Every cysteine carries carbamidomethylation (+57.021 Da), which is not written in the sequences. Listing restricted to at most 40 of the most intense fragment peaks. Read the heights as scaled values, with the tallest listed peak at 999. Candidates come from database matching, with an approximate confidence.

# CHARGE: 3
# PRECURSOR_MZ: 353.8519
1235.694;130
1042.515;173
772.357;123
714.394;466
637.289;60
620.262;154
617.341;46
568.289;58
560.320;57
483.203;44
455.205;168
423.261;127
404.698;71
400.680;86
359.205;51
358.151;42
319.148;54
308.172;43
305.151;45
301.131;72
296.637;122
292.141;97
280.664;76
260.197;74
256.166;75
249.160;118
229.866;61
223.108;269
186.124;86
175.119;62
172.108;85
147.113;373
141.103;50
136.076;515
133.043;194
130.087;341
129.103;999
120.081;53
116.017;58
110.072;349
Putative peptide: CGKPGHYIK (confidence 99%)
Mods: only the fixed ones
Theoretical neutral mass: 1058.5331 Da
Precursor mass error: +0.7 ppm
Share of listed intensity explained: 74%
Cleavages seen: 6 of 8
Organism: Mus musculus
Assigned peaks: y1 (147.11) | y2 (260.20) | y3 (423.26) | y4 (560.32) | y4 2+ (280.66) | y5 (617.34) | y6 (714.39) | b6 (637.29) | b6 2+ (319.15) | b7 2+ (400.68) | y1-H2O (129.10) | y1-NH3 (130.09) | b5-NH3 (483.20) | b6-NH3 (620.26) | a1 (133.04) | internal GK (186.12) | internal PGH (292.14) | internal HY (301.13) | internal GHY (358.15) | internal PGHY (455.21) | internal PGHYI (568.29) | imm(H) (110.07) | imm(Y) (136.08)

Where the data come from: Taxonomy: Mus musculus. Peptides were generated by digestion with trypsin. Instrument for these spectra: Q Exactive HF. Note that fragments of known charge are reported as if singly charged.